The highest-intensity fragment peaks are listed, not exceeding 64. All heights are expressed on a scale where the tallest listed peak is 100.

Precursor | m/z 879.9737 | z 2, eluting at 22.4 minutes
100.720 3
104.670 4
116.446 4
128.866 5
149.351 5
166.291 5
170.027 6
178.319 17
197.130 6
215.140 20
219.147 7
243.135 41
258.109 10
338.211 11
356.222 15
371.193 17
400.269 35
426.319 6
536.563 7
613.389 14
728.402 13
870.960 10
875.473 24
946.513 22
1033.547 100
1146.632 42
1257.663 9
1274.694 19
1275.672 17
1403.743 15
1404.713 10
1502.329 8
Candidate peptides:
1. ELLEQISAFDNVPRK (99%)
Share of listed intensity explained: 80%; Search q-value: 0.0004; Organism: Homo sapiens; Residues the ladder does not order: E1-L2, N11-V12, P13-K15
Ions assigned: 197.130 int(VP), 215.140 a_2, 243.135 b_2, 258.109 int(EQ), 338.211 b_3-H2O, 356.222 b_3, 371.193 int(LEQ), 400.269 y_3, 613.389 y_5, 728.402 y_6, 870.960 prec-H2O 2+, 875.473 y_7, 946.513 y_8, 1033.547 y_9, 1146.632 y_10, 1257.663 y_11-NH3, 1274.694 y_11, 1403.743 y_12

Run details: Material from Homo sapiens was analysed. Conditions of this sample: strain: HepG2; material: cell lysate; extract: biotinylated RNA probe streptavidin pull-down; fraction: gel band 05. The digest was prepared with trypsin. MS instrument: Orbitrap Fusion Lumos.